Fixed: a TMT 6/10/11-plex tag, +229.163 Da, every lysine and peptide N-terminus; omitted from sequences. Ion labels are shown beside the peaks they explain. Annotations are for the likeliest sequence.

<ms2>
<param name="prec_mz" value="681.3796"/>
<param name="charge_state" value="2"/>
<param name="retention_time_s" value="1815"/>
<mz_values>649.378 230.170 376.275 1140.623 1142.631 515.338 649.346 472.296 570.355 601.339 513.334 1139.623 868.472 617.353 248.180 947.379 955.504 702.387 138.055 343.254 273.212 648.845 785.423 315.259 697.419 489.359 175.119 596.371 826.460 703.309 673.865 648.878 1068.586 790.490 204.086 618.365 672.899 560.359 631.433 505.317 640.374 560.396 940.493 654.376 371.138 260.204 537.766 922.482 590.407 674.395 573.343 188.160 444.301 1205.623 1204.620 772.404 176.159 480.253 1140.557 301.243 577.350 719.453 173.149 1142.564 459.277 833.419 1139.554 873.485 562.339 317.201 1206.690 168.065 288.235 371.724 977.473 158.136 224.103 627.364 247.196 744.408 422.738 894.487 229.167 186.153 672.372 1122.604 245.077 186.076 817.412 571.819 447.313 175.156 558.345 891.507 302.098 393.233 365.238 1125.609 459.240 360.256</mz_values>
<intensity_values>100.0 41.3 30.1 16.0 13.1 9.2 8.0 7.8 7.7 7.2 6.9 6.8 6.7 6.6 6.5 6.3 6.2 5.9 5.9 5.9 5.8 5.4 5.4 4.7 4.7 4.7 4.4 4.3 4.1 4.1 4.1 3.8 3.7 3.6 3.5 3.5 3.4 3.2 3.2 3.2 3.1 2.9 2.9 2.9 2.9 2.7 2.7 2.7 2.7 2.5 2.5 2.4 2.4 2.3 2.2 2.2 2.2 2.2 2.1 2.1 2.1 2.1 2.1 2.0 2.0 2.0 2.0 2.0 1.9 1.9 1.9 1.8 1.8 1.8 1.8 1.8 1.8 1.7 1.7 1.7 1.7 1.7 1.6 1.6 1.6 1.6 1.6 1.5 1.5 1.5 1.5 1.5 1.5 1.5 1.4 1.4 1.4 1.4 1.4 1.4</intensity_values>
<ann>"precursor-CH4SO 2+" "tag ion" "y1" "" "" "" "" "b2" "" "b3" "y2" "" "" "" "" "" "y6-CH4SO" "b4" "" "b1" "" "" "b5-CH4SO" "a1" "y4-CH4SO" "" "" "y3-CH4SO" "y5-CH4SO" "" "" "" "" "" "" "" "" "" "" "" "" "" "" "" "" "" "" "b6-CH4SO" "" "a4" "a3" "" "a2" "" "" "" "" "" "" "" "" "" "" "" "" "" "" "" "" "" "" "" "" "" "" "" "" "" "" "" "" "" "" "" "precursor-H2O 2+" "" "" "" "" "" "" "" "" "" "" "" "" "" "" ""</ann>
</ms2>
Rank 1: LEETM[+15.9949]HK
Conf.: strong, 90%
Mods: oxidation on M5
Chemical formula: C53[13C]8H102N12[15N]2O18S
Mass error: +1.5 ppm
Matched intensity: 49%
Cleavages seen: 6 of 6
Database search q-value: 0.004
Residues whose order the peaks leave open: none

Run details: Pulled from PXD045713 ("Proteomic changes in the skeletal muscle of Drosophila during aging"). Source organism: Drosophila melanogaster. Conditions of this sample: run type: fraction series; strain: w1118; material: thorax (skeletal muscle), male; mixed conditions: age 1 week and 8 weeks; fraction: 9. enzyme=trypsin. Instrument = Orbitrap Fusion; fragmentation = HCD.